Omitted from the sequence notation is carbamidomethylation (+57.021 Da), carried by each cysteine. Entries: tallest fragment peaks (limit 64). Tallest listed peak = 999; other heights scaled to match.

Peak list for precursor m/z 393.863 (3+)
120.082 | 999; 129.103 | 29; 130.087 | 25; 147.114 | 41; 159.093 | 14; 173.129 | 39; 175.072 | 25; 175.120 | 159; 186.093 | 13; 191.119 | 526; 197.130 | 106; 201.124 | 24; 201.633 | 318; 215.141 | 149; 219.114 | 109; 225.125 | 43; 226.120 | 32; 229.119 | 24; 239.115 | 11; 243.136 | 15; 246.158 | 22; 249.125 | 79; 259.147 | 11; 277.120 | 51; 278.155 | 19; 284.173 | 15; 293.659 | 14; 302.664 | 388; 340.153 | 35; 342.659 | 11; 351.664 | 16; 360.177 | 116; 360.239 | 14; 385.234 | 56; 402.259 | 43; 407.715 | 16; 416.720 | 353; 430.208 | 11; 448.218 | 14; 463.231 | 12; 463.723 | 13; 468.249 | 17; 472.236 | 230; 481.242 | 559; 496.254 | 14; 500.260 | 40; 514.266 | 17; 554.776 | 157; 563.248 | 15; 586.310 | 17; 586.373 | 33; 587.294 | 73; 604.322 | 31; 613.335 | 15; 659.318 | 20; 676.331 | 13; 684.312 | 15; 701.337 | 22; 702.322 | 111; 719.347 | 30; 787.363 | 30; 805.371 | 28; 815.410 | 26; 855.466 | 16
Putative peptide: AFELDSDARR
P(correct): 99%
Formula: C49H78N16O18
Bond coverage: 8 of 9
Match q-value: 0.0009
Order not fixed by the main ion series: A8-R9
Peak annotations:
* 120.082 = imm(F)
* 175.120 = y1
* 191.119 = a2
* 201.124 = internal LD-CO
* 201.633 = y3(2+)
* 215.141 = internal EL-CO
* 219.114 = b2
* 225.125 = internal EL-H2O
* 229.119 = internal LD
* 243.136 = internal EL
* 249.125 = internal FE-CO
* 259.147 = y4(2+)
* 277.120 = internal FE
* 293.659 = y5-H2O(2+)
* 302.664 = y5(2+)
* 351.664 = y6-NH3(2+)
* 360.177 = y6(2+)
* 385.234 = y3-NH3
* 402.259 = y3
* 407.715 = y7-H2O(2+)
* 416.720 = y7(2+)
* 430.208 = internal SDAR
* 472.236 = y8-H2O(2+)
* 481.242 = y8(2+)
* 500.260 = y4-NH3
* 554.776 = y9(2+)
* 586.310 = y5-H2O
* 587.294 = y5-NH3
* 604.322 = y5
* 701.337 = y6-H2O
* 702.322 = y6-NH3
* 719.347 = y6
* 815.410 = y7-NH3

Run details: The protease used was trypsin. The fragmentation method was HCD, and the measurements were made on Orbitrap Exploris 480.